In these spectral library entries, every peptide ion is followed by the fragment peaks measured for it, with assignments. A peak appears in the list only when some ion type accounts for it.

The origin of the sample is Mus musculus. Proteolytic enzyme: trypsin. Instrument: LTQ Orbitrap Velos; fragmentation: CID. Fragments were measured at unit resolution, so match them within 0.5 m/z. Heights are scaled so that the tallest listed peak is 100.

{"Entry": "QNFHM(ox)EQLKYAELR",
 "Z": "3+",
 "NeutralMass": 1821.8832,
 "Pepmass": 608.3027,
 "data": [[288.26,57.47,"y2"],[457.45,31.90,"b7-H2O²⁺"],[488.46,15.80,"y4"],[514.08,22.44,"b8-H2O²⁺"],[575.47,19.31,"y9²⁺"],[649.08,30.17,"y10²⁺"],[651.45,61.67,"y5"],[652.47,15.88,"y5 iso1"],[759.67,100.00,"b12-H2O²⁺"],[768.70,30.29,"b12²⁺"],[779.41,13.72,"y6"],[791.17,12.83,"y12²⁺"],[1027.55,27.03,"b8-NH3"],[1028.63,11.26,"b8-NH3 iso1"]]}
How sure: high

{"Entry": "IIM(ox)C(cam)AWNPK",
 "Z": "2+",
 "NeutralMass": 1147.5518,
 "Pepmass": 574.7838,
 "data": [[199.11,11.66,"a2"],[227.23,14.23,"b2"],[244.26,19.54,"y2"],[308.32,11.97,"y5²⁺"],[341.29,17.37,"y3-NH3"],[358.27,24.22,"y3"],[374.34,13.16,"b3"],[461.67,100.00,"y7²⁺"],[518.43,55.57,"y8²⁺"],[534.20,11.97,"b4"],[544.33,47.24,"y4"],[615.39,25.78,"y5"],[775.35,44.60,"y6"],[776.45,19.62,"y6 iso1"],[791.28,26.44,"b6"],[922.42,68.80,"y7"]]}
How sure: high